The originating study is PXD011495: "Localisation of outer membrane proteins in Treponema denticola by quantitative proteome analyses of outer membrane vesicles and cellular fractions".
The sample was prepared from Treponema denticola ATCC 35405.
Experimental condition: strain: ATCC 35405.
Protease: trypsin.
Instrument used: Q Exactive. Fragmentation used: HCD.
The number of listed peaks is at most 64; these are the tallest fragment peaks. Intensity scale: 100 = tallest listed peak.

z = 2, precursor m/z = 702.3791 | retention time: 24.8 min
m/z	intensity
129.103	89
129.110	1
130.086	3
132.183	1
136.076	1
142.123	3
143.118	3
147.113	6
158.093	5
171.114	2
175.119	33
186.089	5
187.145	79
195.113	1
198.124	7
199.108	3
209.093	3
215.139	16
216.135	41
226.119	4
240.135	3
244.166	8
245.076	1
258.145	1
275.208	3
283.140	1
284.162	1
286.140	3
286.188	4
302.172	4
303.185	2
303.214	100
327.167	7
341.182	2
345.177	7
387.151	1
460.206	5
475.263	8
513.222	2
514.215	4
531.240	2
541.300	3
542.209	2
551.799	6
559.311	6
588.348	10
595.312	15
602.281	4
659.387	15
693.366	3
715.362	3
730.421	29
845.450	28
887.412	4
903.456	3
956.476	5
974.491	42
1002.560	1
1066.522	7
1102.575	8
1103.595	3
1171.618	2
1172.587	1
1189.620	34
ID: TISKEDAALGDKR
Est. probability: 0.99
Modified residues: none; Precursor mass error: +1.5 ppm; Cleavages seen: 10 of 12; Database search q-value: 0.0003; Protein: BON domain-containing protein (TDE_0009, Q73RS6); Protein positions: 185-197
Matched peaks: 303.214 -> y2, 187.145 -> a2, 974.491 -> y9, 216.135 -> int SK, 1189.620 -> y11, 175.119 -> y1, 730.421 -> y7, 845.450 -> y8, 215.139 -> b2, 595.312 -> y11++, 659.387 -> y6, 588.348 -> y5, 475.263 -> y4, 345.177 -> int SKE, 198.124 -> int SK-H2O, 327.167 -> int SKE-H2O, 559.311 -> b5, 551.799 -> y10++, 460.206 -> int SKED, 956.476 -> y9-H2O, 158.093 -> y1-NH3, 286.188 -> y2-NH3, 302.172 -> b3, 143.118 -> int LG-CO, 240.135 -> int KE-H2O, 541.300 -> b5-H2O, 286.140 -> int LGD, 171.114 -> int LG, 1171.618 -> y11-H2O, 1172.587 -> y11-NH3, 245.076 -> int ED, 258.145 -> int KE, 284.162 -> b3-H2O, 387.151 -> int EDAA